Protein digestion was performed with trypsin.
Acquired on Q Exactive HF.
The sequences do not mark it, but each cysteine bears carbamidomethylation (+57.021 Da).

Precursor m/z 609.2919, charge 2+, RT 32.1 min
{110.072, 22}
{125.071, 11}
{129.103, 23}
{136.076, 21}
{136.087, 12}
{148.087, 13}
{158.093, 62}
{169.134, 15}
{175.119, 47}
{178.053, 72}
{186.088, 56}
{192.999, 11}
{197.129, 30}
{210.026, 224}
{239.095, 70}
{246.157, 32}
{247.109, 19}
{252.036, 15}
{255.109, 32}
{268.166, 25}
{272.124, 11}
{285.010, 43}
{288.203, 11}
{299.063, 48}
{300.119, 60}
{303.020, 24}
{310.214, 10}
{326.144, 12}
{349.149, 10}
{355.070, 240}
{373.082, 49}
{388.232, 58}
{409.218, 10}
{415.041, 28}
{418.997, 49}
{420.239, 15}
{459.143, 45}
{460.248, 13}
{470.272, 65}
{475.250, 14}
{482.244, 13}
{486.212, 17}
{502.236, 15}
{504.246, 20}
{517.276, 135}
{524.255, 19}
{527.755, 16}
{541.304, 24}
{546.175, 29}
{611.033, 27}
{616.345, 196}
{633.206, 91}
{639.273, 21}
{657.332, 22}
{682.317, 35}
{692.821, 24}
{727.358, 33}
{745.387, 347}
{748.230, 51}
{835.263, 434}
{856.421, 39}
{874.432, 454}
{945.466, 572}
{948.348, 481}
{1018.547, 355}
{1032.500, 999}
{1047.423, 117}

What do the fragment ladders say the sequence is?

With m/z 609.2919 and charge 2+, the precursor has a neutral mass of 1216.569 Da.

y ladder from the C-terminus, baseline water + proton = 19.018:
y1 175.119: +156.101 = R
y2 246.157: +71.038 = A
y4 388.232: +142.075 = possibly A + A
y5 517.276: +129.044 = E
y6 616.345: +99.069 = V
y7 745.387: +129.042 = E
y8 874.432: +129.045 = E
y9 945.466: +71.034 = A
y10 1032.500: +87.034 = S
The last y ion falls 185.08 short of MH+, which corresponds to a gap that could be A + N, or G + Q

Partial sequence: [185.08]SAEEVE[142.075]AR.

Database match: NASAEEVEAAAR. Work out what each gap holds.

The gap of 185.08 is NA, calculated 185.080.
The gap of 142.075 is AA, calculated 142.074.
Peptide mass: 1216.568 Da (calculated).

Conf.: 99%
Annotation: a2 158.093, y1 175.119, b2 186.088, y2 246.157, b3-H2O 255.109, EAA internal 272.124, b4-H2O 326.144, y4 388.232, y5 517.276, y6 616.345, y7 745.387, y8-H2O 856.421, y8 874.432, y9 945.466, y10 1032.500